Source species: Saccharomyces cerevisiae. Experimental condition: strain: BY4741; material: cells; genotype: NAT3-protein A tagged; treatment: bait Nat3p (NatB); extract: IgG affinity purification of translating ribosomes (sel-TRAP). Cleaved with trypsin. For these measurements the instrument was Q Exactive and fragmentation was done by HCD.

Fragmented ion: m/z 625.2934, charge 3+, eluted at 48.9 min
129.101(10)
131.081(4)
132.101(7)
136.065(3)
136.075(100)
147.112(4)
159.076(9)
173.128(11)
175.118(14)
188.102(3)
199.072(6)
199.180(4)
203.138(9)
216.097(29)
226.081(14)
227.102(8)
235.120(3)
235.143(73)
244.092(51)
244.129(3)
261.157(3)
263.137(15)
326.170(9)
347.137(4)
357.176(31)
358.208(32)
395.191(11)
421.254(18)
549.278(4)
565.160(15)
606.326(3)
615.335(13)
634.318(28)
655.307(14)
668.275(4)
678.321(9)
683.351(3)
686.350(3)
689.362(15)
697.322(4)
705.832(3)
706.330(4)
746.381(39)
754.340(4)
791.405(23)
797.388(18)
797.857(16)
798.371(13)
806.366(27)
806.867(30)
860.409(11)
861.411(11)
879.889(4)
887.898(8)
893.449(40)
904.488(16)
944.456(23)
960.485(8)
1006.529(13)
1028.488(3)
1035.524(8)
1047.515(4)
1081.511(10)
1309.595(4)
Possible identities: {"VYSNTGGNHFNFDFVR": "99%"}
Modifications: none
Theoretical neutral mass: 1872.8543 Da
Mass error: +2.1 ppm
Explained intensity: 44%
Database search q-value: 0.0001
Protein's organism: Saccharomyces cerevisiae
Precursor neutral mass: 1872.858 Da
Ion assignments: immonium Y = 136.075; y1 = 175.118; internal TGG = 216.097; a2 = 235.143; b2 = 263.137; y3 = 421.254; y11++ = 655.307; y5 = 683.351; y12-NH3++ = 697.322; y12++ = 705.832; y12++ iso1 = 706.330; y13-NH3++ = 754.340; y6 = 797.388; y14-NH3++ = 797.857; y14++ = 806.366; y14++ iso1 = 806.867; y15++ = 887.898; y7 = 944.456; y8 = 1081.511; y11 = 1309.595